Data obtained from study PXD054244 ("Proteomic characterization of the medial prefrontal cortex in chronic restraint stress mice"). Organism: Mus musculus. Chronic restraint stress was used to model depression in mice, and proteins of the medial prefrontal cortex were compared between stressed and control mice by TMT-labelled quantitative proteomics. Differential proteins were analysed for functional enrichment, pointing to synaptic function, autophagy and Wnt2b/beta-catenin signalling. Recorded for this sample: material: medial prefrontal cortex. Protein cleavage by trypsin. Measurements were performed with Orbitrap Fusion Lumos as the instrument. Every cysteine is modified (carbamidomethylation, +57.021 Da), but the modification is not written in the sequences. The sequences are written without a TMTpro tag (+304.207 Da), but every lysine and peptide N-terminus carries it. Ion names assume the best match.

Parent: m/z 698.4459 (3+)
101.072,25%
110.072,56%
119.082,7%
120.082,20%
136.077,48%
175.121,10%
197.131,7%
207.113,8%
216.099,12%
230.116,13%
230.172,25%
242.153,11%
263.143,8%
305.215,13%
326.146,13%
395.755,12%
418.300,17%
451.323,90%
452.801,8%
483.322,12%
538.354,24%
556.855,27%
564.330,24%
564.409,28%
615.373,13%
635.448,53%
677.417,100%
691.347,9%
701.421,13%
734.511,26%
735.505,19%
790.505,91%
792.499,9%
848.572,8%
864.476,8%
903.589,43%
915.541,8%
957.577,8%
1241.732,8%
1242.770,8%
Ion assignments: 101.072 is immonium Q, 216.099 is int(NT), 242.153 is int(LQ), 305.215 is whole tag, 451.323 is y1, 564.330 is b3, 564.409 is y2, 635.448 is y3, 677.417 is b4, 734.511 is y4, 790.505 is b5, 903.589 is b6
Possible sequences:
- ASTLLLQNTLVALK | 99%
Modifications: only the fixed ones | Elemental formula: C83[13C]14H171N19[15N]4O26 | Precursor error: +2.0 ppm | Share of listed intensity explained: 55% | Backbone bonds with an ion: 8 of 13 | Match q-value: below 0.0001 | Order taken from the database: A1-T3, Q7-L10